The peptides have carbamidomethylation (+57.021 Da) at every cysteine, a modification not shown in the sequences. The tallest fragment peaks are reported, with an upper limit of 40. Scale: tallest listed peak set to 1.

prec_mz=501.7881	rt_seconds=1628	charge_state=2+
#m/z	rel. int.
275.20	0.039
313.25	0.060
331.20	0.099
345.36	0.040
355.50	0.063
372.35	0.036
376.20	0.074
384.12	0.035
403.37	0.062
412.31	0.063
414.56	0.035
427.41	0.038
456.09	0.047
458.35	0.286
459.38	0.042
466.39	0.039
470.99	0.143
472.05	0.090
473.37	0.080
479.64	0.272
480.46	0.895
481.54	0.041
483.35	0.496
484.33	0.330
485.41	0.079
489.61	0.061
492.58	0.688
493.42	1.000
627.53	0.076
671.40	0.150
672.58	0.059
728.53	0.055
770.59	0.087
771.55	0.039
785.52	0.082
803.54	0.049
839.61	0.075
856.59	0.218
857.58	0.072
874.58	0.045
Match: [Carbamyl]-RVQSLTGAK - medium
Precursor neutral mass: 1001.562 Da
Matched peaks: [(275.20, "y3"), (376.20, "y4"), (427.41, "b3"), (492.58, "prec-H2O++"), (627.53, "b5"), (728.53, "b6"), (785.52, "b7"), (803.54, "y8"), (839.61, "b8-NH3"), (856.59, "b8"), (857.58, "b8 iso1")]

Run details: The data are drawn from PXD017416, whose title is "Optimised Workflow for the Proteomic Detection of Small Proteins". Organism of origin: Bacillus subtilis subsp. subtilis str. 168. Sample details: strain: 168 trp+; material: cells; extract: Lys-C digest; method: LTQ Orbitrap Elite, CID. Spectra were acquired by CID fragmentation. Fragment m/z values are accurate only to about 0.5.